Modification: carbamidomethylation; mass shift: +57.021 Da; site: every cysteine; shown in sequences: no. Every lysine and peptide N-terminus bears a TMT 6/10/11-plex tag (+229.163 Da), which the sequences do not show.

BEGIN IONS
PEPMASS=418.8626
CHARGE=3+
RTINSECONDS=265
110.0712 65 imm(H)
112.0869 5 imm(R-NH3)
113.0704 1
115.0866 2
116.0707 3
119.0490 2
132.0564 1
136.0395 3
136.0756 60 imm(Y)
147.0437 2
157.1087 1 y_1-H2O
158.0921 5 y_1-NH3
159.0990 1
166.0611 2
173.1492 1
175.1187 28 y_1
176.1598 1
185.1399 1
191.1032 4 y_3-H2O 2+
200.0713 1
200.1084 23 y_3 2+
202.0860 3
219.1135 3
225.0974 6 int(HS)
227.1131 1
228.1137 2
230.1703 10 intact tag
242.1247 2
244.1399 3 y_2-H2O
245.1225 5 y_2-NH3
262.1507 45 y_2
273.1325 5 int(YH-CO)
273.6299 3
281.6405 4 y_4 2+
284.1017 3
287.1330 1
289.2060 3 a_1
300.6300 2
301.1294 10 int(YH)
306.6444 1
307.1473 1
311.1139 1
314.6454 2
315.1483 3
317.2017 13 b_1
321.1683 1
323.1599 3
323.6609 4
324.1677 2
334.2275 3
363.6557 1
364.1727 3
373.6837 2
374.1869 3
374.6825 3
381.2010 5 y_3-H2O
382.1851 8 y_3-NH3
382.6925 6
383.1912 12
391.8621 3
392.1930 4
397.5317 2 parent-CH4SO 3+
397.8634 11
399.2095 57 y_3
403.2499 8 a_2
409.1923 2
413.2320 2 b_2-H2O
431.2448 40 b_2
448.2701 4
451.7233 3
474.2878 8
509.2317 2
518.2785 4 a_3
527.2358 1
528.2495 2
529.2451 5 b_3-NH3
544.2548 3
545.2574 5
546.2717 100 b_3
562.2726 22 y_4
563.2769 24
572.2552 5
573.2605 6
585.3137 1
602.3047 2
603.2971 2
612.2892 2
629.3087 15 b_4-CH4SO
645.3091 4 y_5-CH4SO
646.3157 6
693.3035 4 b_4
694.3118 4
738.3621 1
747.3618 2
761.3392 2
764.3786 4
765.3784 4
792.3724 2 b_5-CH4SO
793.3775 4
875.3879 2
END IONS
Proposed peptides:
* SNDM[Oxidation]YHSR (prob. 99%)
Mods: oxidation on M4 | Elemental formula: C48[13C]4H80N15[15N]O18S | Explained intensity: 73% | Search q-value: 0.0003 | Protein's organism: Homo sapiens | Precursor neutral mass: 1253.566 Da | Order taken from the database: none

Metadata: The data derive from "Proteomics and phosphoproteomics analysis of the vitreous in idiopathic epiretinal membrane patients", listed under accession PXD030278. Sample from Homo sapiens. Recorded for this sample: material: vitreous humor. Digested with trypsin. These are HCD spectra acquired on Orbitrap Exploris 480.